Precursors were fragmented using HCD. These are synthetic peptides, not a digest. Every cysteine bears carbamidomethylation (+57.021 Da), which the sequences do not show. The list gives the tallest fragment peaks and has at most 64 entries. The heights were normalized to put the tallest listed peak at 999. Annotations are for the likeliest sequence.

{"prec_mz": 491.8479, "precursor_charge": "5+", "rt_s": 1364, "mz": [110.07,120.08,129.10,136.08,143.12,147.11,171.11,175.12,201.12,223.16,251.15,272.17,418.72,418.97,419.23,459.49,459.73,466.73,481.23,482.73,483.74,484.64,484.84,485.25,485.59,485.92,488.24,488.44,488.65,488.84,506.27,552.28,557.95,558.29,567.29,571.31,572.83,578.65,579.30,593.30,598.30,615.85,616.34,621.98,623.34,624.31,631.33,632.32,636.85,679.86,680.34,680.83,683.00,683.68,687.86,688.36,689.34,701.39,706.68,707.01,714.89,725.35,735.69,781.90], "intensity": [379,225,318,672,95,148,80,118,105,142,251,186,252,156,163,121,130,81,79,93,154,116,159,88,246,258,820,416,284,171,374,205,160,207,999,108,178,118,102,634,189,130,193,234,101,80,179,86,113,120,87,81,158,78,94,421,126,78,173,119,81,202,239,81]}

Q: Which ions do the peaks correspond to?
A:
175.12 y(1)+ +R
272.17 y(2)+ +P
506.27 y(4)+ +SF
593.30 y(5)+ +S
683.00 y(17)+++
706.68 y(18)+++ +A
735.69 y(19)+++ +S
251.15 b(2)+ +HL
781.90 b(14)++
567.29 b(15)+++ +H
579.30 b(11)-H2O++
223.16 a(2)+
488.24 precursor-H2O^5
201.12 internal LS
110.07 Imm-H
120.08 Imm-F
136.08 Imm-Y

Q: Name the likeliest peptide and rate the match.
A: HLSASERPLSPARCHYSSFPR
Assignment confidence: 99%
Next best: n/a